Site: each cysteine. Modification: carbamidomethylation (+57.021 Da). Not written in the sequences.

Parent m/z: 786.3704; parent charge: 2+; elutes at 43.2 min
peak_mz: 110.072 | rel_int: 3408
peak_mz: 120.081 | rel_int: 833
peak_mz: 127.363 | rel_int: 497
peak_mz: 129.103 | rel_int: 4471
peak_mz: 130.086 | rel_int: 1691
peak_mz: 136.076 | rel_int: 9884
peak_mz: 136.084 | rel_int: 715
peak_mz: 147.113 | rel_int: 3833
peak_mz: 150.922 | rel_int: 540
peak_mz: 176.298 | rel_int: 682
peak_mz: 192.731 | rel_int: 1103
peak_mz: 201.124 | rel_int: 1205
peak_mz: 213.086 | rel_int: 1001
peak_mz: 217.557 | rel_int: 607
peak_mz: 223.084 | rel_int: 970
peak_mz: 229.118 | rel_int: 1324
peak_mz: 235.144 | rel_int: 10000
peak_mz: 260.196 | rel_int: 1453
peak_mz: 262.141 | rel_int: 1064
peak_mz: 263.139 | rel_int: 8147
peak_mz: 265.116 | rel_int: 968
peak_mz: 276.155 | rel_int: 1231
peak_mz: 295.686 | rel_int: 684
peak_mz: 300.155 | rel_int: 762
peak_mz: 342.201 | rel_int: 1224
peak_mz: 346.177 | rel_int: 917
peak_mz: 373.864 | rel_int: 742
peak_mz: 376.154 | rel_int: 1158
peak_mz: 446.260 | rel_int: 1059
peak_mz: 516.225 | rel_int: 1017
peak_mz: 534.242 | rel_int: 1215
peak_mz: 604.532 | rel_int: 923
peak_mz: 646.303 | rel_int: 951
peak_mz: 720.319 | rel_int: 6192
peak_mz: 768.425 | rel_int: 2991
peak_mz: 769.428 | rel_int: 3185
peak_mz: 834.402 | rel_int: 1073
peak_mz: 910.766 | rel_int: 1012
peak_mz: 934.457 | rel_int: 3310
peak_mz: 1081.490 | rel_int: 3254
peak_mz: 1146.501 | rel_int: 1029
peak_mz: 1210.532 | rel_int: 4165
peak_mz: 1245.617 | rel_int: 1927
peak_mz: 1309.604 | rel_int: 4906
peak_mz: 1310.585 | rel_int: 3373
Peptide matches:
1. YVVEM(+15.99)TIWEEEK (confidence 99%)
Chemical formula: C71H106N14O24S
Error: +2.4 ppm
Explained intensity: 67%
Backbone bonds with an ion: 8 of 11
Source protein: E3 ubiquitin-protein ligase UBR1 (UBR1, Q8IWV7)
Observed mass: 1570.726 Da
Order taken from the database: Y1-V2, T6-I7
Ion assignments:
147.11 → y1
276.16 → y2
534.24 → y4
720.32 → y5
934.46 → y7
1081.49 → y8
1210.53 → y9
1309.60 → y10
263.14 → b2
129.10 → y1-H2O
130.09 → y1-NH3
516.23 → y4-H2O
646.30 → y10-H2O²⁺
834.40 → b7-H2O
235.14 → a2
201.12 → internal-VE-CO
229.12 → internal-VE
376.15 → internal-VEM(+15.99)
136.08 → imm(Y)

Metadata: The sample was taken from Homo sapiens. Peptides were produced with trypsin as the protease. Dissociation method: HCD.